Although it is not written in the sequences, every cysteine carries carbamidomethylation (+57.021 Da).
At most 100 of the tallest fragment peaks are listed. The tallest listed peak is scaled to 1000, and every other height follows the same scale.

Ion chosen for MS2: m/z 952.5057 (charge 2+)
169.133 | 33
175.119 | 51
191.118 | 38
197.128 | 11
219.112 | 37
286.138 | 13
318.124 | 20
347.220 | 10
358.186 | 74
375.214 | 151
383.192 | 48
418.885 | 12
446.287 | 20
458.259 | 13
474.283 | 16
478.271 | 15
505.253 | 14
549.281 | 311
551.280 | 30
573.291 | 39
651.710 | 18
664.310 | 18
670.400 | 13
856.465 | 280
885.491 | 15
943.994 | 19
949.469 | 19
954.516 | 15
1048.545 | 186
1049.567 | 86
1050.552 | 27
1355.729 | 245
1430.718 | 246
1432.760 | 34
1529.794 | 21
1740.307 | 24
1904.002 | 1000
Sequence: AFRVPVADVSVVDLTCR, 99%
Modifications: only the fixed ones
Calculated monoisotopic mass: 1902.9986 Da
Cleavages seen: 9 of 16
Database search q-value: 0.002
Observed mass: 1902.997 Da
Order not shown by the fragments: A1-F2, P5-V6, A7-D8, S10-V12, L14-C16
Annotation:
int VP-CO: 169.133
y(1): 175.119
a(2): 191.118
int VP: 197.128
b(2): 219.112
int VAD: 286.138
y(2)-NH3: 318.124
a(3): 347.220
b(3)-NH3: 358.186
b(3): 375.214
int PVAD: 383.192
a(4): 446.287
b(4): 474.283
b(9)++: 478.271
y(4): 549.281
y(5): 664.310
b(6): 670.400
b(8): 856.465
precursor-NH3++: 943.994
y(8): 949.469
y(9): 1048.545
b(13): 1355.729
y(13): 1430.718
y(14): 1529.794
precursor: 1904.002

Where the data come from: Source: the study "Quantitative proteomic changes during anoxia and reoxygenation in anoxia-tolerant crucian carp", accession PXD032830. Conditions of this sample: organism: Carassius carassius. Digestion was done with trypsin. Instrument used: Q Exactive.